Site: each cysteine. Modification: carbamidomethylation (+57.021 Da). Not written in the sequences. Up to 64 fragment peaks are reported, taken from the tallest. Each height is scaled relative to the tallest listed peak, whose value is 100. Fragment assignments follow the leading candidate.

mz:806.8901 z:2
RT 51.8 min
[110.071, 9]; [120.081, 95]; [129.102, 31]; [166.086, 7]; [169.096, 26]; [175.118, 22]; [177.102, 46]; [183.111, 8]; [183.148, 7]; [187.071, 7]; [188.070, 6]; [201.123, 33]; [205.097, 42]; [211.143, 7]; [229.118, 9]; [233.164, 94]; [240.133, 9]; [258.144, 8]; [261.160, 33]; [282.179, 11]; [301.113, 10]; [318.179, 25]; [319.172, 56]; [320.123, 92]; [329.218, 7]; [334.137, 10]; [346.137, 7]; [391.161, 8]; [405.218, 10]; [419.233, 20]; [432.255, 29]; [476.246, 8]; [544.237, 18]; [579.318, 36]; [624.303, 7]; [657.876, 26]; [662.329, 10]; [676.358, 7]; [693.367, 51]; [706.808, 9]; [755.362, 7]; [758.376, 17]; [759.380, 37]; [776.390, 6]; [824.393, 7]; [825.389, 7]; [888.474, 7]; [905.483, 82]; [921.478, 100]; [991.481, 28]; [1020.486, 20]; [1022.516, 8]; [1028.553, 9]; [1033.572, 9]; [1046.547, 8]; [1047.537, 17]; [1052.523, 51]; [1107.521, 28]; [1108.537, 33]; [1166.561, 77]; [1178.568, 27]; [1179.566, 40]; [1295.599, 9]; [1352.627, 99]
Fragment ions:
175.118,y(1)+
319.172,y(3)+
432.255,y(4)+
579.318,y(5)+
693.367,y(6)+
921.478,y(8)+
1052.523,y(9)+
1166.561,y(10)+
1295.599,y(11)+
1352.627,y(12)+
261.160,b(2)+
318.179,b(3)+
544.237,b(5)-NH3+
233.164,a(2)+
177.102,int FG-CO
187.071,int GE
201.123,int DL-CO
205.097,int FG
229.118,int DL
240.133,int LGS-H2O
258.144,int LGS
301.113,int GEN
334.137,int FGE
120.081,imm F
First choice: LFGENMDLNFLGSR
Estimated confidence: almost certain, 99%
Next best: none
Chemical formula: C71H109N19O22S; Calculated mass: 1611.7715 Da; Explained intensity: 57%; Backbone bonds with an ion: 10 of 13; From protein: E3 ubiquitin-protein ligase MGRN1 (MGRN1, O60291); Observed mass: 1611.766 Da; Order taken from the database: L1-F2, D7-L8, G12-S13

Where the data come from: This one is from Homo sapiens. MS/MS fragmentation: HCD.